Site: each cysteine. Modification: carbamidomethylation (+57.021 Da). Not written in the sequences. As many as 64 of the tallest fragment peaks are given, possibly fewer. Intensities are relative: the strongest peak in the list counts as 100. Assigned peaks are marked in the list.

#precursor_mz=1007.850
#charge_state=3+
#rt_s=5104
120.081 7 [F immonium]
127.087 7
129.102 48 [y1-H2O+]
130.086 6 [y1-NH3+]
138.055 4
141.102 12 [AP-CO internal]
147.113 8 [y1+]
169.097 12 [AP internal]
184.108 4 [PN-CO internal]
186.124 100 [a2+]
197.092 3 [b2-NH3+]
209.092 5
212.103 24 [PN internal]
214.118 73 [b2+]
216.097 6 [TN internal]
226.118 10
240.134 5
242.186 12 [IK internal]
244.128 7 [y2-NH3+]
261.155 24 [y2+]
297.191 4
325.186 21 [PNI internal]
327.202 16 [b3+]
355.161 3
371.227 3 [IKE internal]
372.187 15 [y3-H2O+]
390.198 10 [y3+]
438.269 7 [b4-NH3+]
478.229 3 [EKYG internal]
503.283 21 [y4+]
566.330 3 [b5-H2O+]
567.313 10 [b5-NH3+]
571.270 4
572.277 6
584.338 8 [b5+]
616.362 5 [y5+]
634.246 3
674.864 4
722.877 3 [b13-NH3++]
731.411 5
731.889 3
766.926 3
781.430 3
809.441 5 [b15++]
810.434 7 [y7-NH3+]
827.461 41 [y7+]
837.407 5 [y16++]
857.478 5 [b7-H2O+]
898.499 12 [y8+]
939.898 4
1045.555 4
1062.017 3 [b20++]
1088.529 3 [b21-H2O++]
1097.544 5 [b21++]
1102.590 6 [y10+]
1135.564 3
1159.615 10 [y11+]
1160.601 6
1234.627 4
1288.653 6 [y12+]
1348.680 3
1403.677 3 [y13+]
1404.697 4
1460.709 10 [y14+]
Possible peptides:
* NVIKEKYGKDATNVGDEGGFAPNILENK picked at isotope +1 - 90%
Mods: none
Formula: C132H210N36O45
Backbone bonds with an ion: 16 of 27
Measured neutral mass: 3020.528 Da (M+1 peak)
Residues the ladder does not order: N1-V2, K4-E5, K6-T12, N13-V14, G19-F20, P22-N23

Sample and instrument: Origin (species): Homo sapiens. Proteolysis was carried out with trypsin. Ion dissociation was performed by HCD.